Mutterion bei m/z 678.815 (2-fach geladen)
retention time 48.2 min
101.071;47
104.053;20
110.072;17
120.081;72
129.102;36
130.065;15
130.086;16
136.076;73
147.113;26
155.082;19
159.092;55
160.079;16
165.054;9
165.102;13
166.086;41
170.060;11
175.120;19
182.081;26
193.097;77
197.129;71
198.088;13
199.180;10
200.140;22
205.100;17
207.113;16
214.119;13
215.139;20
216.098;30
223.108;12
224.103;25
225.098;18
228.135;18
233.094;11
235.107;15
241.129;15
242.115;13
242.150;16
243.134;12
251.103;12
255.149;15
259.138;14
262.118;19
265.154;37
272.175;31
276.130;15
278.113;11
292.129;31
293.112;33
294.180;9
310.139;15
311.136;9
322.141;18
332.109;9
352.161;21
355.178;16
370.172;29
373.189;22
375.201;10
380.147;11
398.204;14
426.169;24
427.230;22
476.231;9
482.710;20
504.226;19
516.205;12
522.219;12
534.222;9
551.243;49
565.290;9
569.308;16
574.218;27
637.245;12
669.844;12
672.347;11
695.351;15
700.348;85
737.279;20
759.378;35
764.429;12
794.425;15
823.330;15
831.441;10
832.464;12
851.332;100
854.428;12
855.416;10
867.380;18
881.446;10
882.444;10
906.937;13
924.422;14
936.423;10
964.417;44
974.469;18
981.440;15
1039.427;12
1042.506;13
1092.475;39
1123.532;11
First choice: SHGYEYNIQVF (prob. 99%)
Molecular formula: C63H85N15O19; Calculated mass: 1355.6146 Da; Intensity explained: 25%; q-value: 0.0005; Termini: one end was not made by the enzyme
Fragment ions: 101.071 imm. Q | 110.072 imm. H | 120.081 imm. F | 136.076 imm. Y | 166.086 y1 | 225.098 b2 | 265.154 y2 | 375.201 y3-H2O | 426.169 b7++ | 482.710 b8++ | 851.332 b7 | 936.423 a8 | 964.417 b8 | 1092.475 b9

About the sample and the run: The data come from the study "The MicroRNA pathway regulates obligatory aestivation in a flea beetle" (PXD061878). organism=Psylliodes chrysocephalus. Recorded for this sample: material: whole body, adult females (pool of 4). Cleavage enzyme: trypsin. The spectra come from Q Exactive, and fragmentation was by HCD.